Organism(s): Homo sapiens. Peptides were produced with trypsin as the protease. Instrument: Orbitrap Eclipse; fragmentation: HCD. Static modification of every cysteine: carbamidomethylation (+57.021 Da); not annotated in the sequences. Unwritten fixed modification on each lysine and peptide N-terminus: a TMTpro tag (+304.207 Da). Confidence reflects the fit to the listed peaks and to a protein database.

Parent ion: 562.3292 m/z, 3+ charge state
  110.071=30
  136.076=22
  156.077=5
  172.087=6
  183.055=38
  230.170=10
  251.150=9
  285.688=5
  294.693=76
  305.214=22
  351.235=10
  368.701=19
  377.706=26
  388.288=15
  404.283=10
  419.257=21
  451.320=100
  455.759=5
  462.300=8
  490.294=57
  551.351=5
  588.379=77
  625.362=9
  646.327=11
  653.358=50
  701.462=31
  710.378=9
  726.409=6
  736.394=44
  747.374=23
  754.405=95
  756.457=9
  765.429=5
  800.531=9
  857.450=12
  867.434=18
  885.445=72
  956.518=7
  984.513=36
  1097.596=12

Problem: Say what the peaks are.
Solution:
- imm. H, 110.071
- imm. Y, 136.076
- int. LH, 251.150
- y2++, 294.693
- whole tag, 305.214
- y3++, 351.235
- b1, 419.257
- y1, 451.320
- a2, 462.300
- b2, 490.294
- y2, 588.379
- a3, 625.362
- b3, 653.358
- y3, 701.462
- a4, 726.409
- b4-H2O, 736.394
- b4, 754.405
- y4, 800.531
- a5, 857.450
- b5-H2O, 867.434
- b5, 885.445
- a6, 956.518
- b6, 984.513
- b7, 1097.596

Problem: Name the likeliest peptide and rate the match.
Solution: NAYTMVLHK, probability 99%

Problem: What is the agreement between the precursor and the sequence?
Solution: The mass error is +1.8 ppm, as the calculated m/z is 562.3282.

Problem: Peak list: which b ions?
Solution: b1, b2, b3, b4, b5, b6 and b7.

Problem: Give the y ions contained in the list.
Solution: y1, y2, y3 and y4.

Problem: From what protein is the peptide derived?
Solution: Cullin-3 (CUL3, Q13618), residues 60 to 68.